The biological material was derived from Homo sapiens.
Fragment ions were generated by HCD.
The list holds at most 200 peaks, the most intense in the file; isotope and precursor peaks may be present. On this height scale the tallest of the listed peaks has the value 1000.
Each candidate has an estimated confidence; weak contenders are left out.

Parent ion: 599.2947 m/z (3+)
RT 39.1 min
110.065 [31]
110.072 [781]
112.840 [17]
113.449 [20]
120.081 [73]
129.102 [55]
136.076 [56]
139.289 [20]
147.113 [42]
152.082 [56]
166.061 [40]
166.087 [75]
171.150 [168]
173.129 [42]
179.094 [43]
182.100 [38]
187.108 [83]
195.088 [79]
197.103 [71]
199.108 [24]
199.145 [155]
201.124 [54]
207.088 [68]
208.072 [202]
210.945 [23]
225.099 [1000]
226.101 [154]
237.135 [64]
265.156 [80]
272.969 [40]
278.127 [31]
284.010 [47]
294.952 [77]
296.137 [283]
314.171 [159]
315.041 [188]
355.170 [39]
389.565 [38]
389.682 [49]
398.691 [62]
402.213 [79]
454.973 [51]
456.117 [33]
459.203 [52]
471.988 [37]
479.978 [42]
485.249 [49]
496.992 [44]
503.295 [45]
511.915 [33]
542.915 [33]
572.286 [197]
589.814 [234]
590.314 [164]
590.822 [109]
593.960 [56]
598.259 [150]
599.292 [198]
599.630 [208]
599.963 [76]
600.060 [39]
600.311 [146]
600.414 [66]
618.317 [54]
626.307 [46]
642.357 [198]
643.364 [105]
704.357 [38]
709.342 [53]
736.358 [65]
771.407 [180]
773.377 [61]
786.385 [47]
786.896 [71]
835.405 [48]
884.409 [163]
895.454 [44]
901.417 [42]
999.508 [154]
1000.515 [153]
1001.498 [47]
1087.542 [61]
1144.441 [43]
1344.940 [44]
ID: SHAYIHSVQFSHHVF 0.99
PTMs: none | Chemical formula: C84H114N24O21 | Theoretical neutral mass: 1794.8590 Da | Cleavages seen: 12 of 14 | Neutral mass: 1794.862 Da
What each peak is:
- 110.072: Imm-H
- 120.081: Imm-F
- 136.076: Imm-Y
- 166.087: y1
- 187.108: SV internal
- 197.103: a2
- 207.088: b2-H2O
- 225.099: b2
- 226.101: b2 M+1
- 237.135: HV internal
- 265.156: y2
- 278.127: b3-H2O
- 296.137: b3
- 355.170: b6++
- 389.682: b7-H2O++
- 398.691: b7++
- 402.213: y3
- 459.203: b4
- 485.249: HAYI internal
- 572.286: b5
- 599.292: parent+++
- 599.630: parent+++ M+1
- 599.963: parent+++ M+2
- 626.307: y5
- 709.342: b6
- 773.377: y6
- 786.385: y13++
- 884.409: y7-NH3
- 895.454: b8
- 901.417: y7
- 1087.542: y9